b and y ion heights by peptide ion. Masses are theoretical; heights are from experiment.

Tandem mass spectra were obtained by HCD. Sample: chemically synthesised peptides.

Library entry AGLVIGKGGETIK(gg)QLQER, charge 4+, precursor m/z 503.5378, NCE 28
129.07,160 "b2";
175.12,150 "y1";
242.15,849 "b3";
304.16,210 "y2";
337.19,40 "y5²⁺";
341.22,240 "b4";
432.22,519 "y3";
458.25,569 "y6²⁺";
500.94,110 "y12³⁺";
514.80,170 "y7²⁺";
519.95,509 "y13³⁺";
545.30,599 "y4";
557.64,999 "y14³⁺";
565.32,120 "y8²⁺";
590.67,559 "y15³⁺";
628.36,110 "y16³⁺";
647.37,270 "y17³⁺";
673.36,849 "y5";
686.86,190 "y11²⁺";
750.91,120 "y12²⁺";
779.42,869 "y13²⁺";
835.96,519 "y14²⁺";
885.50,260 "y15²⁺";
915.50,500 "y6"

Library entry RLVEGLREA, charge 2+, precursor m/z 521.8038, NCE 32
219.10,77 "y2";
270.19,77 "b2";
369.26,192 "b3";
375.20,38 "y3";
412.76,999 "b7²⁺";
477.28,538 "b8²⁺";
498.30,653 "b4";
545.30,653 "y5";
555.32,346 "b5";
668.41,346 "b6";
674.35,154 "y6";
773.42,307 "y7";
886.50,423 "y8"

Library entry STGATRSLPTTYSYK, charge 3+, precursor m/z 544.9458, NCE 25
189.09,160 "b2";
331.17,10 "b7²⁺";
387.71,20 "b8²⁺";
397.21,10 "y3";
430.21,160 "y7²⁺";
560.27,20 "y4";
658.85,50 "y11²⁺";
661.32,50 "y5";
662.33,10 "b13²⁺";
694.36,50 "y12²⁺";
722.88,999 "y13²⁺";
762.37,40 "y6";
773.40,50 "y14²⁺";
774.41,90 "b8";
859.42,190 "y7"

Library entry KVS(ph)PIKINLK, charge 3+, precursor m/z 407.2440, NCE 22
147.11,270 "y1";
228.17,110 "b2";
244.17,90 "y4²⁺";
260.20,90 "y2";
308.21,360 "y5²⁺";
364.76,30 "y6²⁺";
367.20,20 "b6²⁺";
374.24,160 "y3";
395.17,60 "b3";
413.28,999 "y7²⁺";
480.77,60 "b8²⁺";
487.32,679 "y4";
496.78,310 "y8²⁺";
537.31,100 "b9²⁺";
546.31,500 "y9²⁺";
605.31,200 "b5";
615.42,430 "y5";
728.50,40 "y6";
733.40,60 "b6"

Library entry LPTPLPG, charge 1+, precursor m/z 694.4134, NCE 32
173.09,999 "y2";
211.14,290 "b2";
286.18,50 "y3";
312.19,270 "b3";
383.23,290 "y4";
409.24,260 "b4";
484.28,60 "y5";
522.33,320 "b5";
581.33,60 "y6"

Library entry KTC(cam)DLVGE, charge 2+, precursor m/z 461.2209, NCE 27
148.06,390 "y1";
205.08,999 "y2";
304.15,60 "y3";
309.65,20 "b5²⁺";
390.18,10 "b3";
505.21,130 "b4";
618.29,340 "b5";
717.36,639 "b6";
774.38,140 "b7"